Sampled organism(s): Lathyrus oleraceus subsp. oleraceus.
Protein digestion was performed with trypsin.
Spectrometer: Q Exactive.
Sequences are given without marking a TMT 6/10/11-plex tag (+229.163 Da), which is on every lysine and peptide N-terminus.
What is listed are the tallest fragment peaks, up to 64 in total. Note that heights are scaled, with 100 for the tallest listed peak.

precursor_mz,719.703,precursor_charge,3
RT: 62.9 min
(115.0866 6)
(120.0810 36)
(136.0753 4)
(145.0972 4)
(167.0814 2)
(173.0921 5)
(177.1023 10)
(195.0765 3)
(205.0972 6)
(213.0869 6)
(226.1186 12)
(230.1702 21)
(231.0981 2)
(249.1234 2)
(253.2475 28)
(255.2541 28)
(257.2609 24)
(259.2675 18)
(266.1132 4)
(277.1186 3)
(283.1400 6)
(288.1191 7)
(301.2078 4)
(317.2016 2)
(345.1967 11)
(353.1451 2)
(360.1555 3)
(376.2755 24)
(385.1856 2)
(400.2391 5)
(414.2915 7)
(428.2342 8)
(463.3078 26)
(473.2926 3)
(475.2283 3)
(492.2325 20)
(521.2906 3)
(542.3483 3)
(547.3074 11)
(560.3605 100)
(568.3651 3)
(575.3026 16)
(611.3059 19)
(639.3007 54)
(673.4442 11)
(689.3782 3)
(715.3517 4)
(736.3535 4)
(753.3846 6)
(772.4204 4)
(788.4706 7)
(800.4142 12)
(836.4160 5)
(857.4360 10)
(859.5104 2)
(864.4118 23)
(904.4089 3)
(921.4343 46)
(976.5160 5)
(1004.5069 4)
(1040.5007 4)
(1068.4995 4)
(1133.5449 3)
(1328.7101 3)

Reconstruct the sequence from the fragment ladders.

The precursor, m/z 719.703 with charge state 3+, has neutral mass 2156.087 Da.

y fragments, read from the C-terminus, starting with one water and one proton (19.018):
y1 376.2755: +357.2577 = K(+229.16)
y2 463.3078: +87.0323 = S
y3 560.3605: +97.0527 = P
y4 673.4442: +113.0837 = L/I
y5 788.4706: +115.0264 = D
y6 859.5104: +71.0398 = A
End of the y ladder to MH+: 1297.58 = unidentified residues

From the N-terminus, the b series, with one proton (1.007) as its origin:
b1 345.1967: +344.1894 = D with the terminal +229.16
b2 492.2325: +147.0358 = M(+15.99)
b3 639.3007: +147.0682 = F
b4 736.3535: +97.0528 = P
b5 864.4118: +128.0583 = Q
b6 921.4343: +57.0225 = G
b7 1068.4995: +147.0652 = F

Joining the ladders at b 1068.4995 and y 859.5104: 230.09 = maybe E + T, or M + V; order not shown

So far the sequence reads DM[Oxidation]FPQGF{230.09}ADLPSK, with masses in place of the unread parts. Leu and Ile weigh the same, so both are written L.

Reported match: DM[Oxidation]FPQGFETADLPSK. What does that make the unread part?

ET weighs 230.090, for the gap of 230.09.
The peptide's calculated mass is 2156.087 Da.

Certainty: confident
Annotation: 376.2755 (y1 +K), 463.3078 (y2 +S), 560.3605 (y3 +P), 673.4442 (y4 +L), 788.4706 (y5 +D), 859.5104 (y6 +A), 345.1967 (b1 +D), 492.2325 (b2 +M[Oxidation]), 639.3007 (b3 +F), 736.3535 (b4 +P), 864.4118 (b5 +Q), 921.4343 (b6 +G), 1068.4995 (b7 +F), 542.3483 (y3-18), 428.2342 (b2-64), 575.3026 (b3-64), 800.4142 (b5-64), 857.4360 (b6-64), 904.4089 (b6-17), 1004.5069 (b7-64), 1133.5449 (b8-64), 317.2016 (a1), 611.3059 (a3), 836.4160 (a5), 1040.5007 (a7), 145.0972 (int TA-28), 173.0921 (int TA), 177.1023 (int GF-28), 205.0972 (int GF), 213.0869 (int ET-18), 226.1186 (int PQ), 231.0981 (int ET), 249.1234 (int FE-28), 277.1186 (int FE), 283.1400 (int PQG), 288.1191 (int TAD), 120.0810 (imm F), 230.1702 (cleaved tag)